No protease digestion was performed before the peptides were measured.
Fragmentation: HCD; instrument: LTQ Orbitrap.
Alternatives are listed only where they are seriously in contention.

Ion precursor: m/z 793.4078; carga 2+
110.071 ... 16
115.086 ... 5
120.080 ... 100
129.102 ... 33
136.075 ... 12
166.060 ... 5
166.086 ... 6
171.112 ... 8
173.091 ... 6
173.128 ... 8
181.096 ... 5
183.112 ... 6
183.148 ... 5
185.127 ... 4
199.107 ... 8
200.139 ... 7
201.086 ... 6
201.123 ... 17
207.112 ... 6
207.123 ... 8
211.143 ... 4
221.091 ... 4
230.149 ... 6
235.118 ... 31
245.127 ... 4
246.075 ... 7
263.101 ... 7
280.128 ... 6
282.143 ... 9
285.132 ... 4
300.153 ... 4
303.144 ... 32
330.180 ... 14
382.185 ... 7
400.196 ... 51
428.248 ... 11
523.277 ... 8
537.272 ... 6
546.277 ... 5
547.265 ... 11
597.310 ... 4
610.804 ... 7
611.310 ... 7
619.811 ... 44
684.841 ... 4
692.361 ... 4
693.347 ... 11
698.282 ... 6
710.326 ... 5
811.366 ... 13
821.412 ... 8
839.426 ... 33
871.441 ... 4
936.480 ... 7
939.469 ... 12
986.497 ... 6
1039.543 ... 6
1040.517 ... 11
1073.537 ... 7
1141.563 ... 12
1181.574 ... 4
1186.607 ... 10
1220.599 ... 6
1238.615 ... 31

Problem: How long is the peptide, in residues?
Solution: It has 13 residues.

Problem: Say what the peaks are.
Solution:
- y1 +F, 166.09
- y2 +H, 303.14
- y3 +P, 400.20
- y4 +F, 547.27
- y5 +Y, 710.33
- y6 +T, 811.37
- y7 +K, 939.47
- y8 +T, 1040.52
- y9 +T, 1141.56
- y10 +P, 1238.62
- y10^2, 619.81
- y11^2 +F, 693.35
- b2 +LS, 201.12
- b9, 1039.54
- b10 +F, 1186.61
- y2-H2O, 285.13
- y3-H2O, 382.19
- y10-H2O, 1220.60
- y10-H2O^2, 610.80
- b2-H2O, 183.11
- b3-H2O, 330.18
- a2, 173.13
- int. PT-CO, 171.11
- int. PT-H2O, 181.10
- int. PT, 199.11
- int. PH-CO, 207.12
- int. TK, 230.15
- int. PH, 235.12
- int. FP, 245.13
- int. PTT-H2O, 282.14
- int. PTT, 300.15
- int. PTTK, 428.25
- int. PTTKTY, 692.36
- H immonium, 110.07
- F immonium, 120.08
- Y immonium, 136.08
- y10-H2O^2 M+1, 611.31

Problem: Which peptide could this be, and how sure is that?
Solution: LSFPTTKTYFPHF [99%]

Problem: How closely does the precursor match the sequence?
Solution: With a calculated m/z of 793.4061, the error comes to +2.1 ppm.